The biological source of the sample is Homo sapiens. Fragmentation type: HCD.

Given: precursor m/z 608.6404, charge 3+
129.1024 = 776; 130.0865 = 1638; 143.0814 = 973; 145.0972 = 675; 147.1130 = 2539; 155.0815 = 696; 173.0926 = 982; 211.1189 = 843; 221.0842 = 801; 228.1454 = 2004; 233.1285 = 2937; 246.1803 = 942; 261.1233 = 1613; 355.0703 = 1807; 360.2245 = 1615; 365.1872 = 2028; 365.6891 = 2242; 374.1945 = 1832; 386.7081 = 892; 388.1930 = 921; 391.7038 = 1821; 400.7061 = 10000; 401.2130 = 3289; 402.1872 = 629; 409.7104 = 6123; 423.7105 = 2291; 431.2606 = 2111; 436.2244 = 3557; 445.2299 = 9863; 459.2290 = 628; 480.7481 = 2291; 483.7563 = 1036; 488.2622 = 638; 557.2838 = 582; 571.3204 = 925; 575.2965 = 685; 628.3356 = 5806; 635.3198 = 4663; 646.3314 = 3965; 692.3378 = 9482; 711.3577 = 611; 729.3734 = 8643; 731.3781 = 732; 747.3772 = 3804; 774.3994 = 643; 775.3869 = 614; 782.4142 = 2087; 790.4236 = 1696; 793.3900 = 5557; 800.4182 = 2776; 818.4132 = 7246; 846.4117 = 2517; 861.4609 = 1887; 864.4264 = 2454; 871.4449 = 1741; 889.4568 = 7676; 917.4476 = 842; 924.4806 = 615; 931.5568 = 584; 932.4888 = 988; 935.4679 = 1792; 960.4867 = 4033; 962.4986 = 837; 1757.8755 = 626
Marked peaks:
- y(1)-H2O, 129.1024
- y(1)-NH3, 130.0865
- int. AA, 143.0814
- int. AT-CO, 145.0972
- y(1), 147.1130
- int. AT-H2O, 155.0815
- int. AT, 173.0926
- b(2)-NH3, 211.1189
- b(2), 228.1454
- int. PY-CO, 233.1285
- y(2), 246.1803
- int. PY, 261.1233
- y(3), 360.2245
- b(7)-H2O++, 365.1872
- b(7)++, 374.1945
- y(8)-H2O++, 388.1930
- b(8)-H2O++, 400.7061
- b(8)++, 409.7104
- y(9)-H2O++, 423.7105
- y(4), 431.2606
- b(9)-H2O++, 436.2244
- b(9)++, 445.2299
- y(10)-H2O++, 459.2290
- b(10)++, 480.7481
- b(4), 488.2622
- b(5)-H2O, 557.2838
- y(6)-CH4SO, 571.3204
- b(5), 575.2965
- y(6), 635.3198
- b(6), 646.3314
- y(7), 692.3378
- b(7)-H2O, 729.3734
- b(7), 747.3772
- y(8)-H2O, 775.3869
- a(8), 790.4236
- y(8), 793.3900
- b(8)-H2O, 800.4182
- b(8), 818.4132
- y(9)-H2O, 846.4117
- a(9), 861.4609
- y(9), 864.4264
- b(9)-H2O, 871.4449
- b(9), 889.4568
- y(10)-H2O, 917.4476
- y(10), 935.4679
- b(10), 960.4867
Suggested sequence: ARPYSATAAAATGGM(ox)ANVK (prob. 0.99)
Molecular formula: C76H126N24O26S; Intensity explained: 84%; Backbone bonds with an ion: 15 of 18; Protein match: DNA repair protein complementing XP-A cells (XPA, P23025); Species: Homo sapiens